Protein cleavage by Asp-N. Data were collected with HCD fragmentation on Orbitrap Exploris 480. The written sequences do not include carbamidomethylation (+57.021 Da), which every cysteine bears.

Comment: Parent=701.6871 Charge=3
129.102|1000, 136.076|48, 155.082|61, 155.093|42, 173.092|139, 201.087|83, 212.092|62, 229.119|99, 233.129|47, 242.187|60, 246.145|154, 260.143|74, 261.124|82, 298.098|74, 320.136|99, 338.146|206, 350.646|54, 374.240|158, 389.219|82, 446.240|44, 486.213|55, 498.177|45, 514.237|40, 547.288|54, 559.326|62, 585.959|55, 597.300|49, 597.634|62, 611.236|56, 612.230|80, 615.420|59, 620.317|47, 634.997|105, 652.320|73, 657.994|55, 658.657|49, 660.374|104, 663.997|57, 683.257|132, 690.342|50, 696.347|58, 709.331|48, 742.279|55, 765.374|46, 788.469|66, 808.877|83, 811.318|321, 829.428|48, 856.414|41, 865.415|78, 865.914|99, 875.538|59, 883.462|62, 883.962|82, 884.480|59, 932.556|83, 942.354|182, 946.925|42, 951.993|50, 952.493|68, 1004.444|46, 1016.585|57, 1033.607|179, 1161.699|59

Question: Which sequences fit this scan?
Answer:
1. AEHCNAQMKTGPYKIKNL | very strong, 99%

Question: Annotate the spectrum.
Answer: 246.15 (y2), 374.24 (y3), 615.42 (y5), 875.54 (y7), 932.56 (y8), 1033.61 (y9), 1161.70 (y10), 883.46 (y15++), 951.99 (y16++), 635.00 (y16+++), 201.09 (b2), 338.15 (b3), 498.18 (b4), 683.26 (b6), 811.32 (b7), 942.35 (b8), 808.88 (b14++), 865.42 (b15++), 229.12 (y2-NH3), 1016.59 (y9-NH3), 320.14 (b3-H2O), 298.10 (b5-NH3++), 856.41 (b15-H2O++), 173.09 (a2), 155.08 (int GP), 233.13 (int PY-CO), 242.19 (int KI), 260.14 (int MK), 261.12 (int PY), 389.22 (int PYK), 446.24 (int GPYK), 136.08 (imm Y), 865.91 (b15++ 13C), 883.96 (y15++ 13C), 952.49 (y16++ 13C)